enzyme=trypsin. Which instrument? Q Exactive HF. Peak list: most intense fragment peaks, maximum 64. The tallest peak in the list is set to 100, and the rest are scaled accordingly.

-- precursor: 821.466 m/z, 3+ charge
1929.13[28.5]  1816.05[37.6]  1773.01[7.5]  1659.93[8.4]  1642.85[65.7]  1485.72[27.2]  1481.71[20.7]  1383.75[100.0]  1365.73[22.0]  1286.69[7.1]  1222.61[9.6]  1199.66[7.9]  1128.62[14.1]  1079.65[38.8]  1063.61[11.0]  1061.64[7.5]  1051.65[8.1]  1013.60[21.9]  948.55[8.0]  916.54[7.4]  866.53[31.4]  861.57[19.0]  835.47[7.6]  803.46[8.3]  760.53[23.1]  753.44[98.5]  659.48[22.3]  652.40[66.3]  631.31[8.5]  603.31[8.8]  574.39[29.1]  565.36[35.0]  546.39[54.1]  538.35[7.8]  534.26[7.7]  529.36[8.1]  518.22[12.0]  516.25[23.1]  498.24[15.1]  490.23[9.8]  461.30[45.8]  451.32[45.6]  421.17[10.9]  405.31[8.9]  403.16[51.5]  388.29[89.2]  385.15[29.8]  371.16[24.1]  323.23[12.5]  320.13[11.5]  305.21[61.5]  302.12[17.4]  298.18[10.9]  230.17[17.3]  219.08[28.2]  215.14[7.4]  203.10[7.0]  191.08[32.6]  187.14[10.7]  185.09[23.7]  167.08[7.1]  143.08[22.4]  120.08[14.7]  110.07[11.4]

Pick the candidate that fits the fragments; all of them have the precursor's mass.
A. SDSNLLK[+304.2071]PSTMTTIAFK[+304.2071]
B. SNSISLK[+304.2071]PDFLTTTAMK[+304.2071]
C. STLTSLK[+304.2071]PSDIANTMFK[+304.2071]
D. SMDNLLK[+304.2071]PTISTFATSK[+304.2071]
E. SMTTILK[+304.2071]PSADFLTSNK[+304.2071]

Best fit: E
The matched b and y ions number 1 for A, 1 for B, 2 for C, 4 for D and 17 for E.

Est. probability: 99%
Fragment matches:
m/z 120.08: imm. F
m/z 167.08: internal PS-18
m/z 185.09: internal PS
m/z 187.14: internal TI-28
m/z 191.08: a2
m/z 203.10: internal TT
m/z 215.14: internal TI
m/z 219.08: b2
m/z 302.12: b3-18
m/z 305.21: intact tag
m/z 320.13: b3
m/z 371.16: internal PSAD
m/z 403.16: b4-18
m/z 421.17: b4
m/z 451.32: y1
m/z 516.25: b5-18
m/z 518.22: internal PSADF
m/z 534.26: b5
m/z 546.39: internal LK[+304.2071]
m/z 565.36: y2
m/z 631.31: internal PSADFL
m/z 652.40: y3
m/z 659.48: internal ILK[+304.2071]
m/z 753.44: y4
m/z 760.53: internal TILK[+304.2071]
m/z 866.53: y5
m/z 1013.60: y6
m/z 1051.65: a7
m/z 1061.64: b7-18
m/z 1079.65: b7
m/z 1128.62: y7
m/z 1199.66: y8
m/z 1286.69: y9
m/z 1365.73: y10-18
m/z 1383.75: y10
m/z 1816.05: y11
m/z 1929.13: y12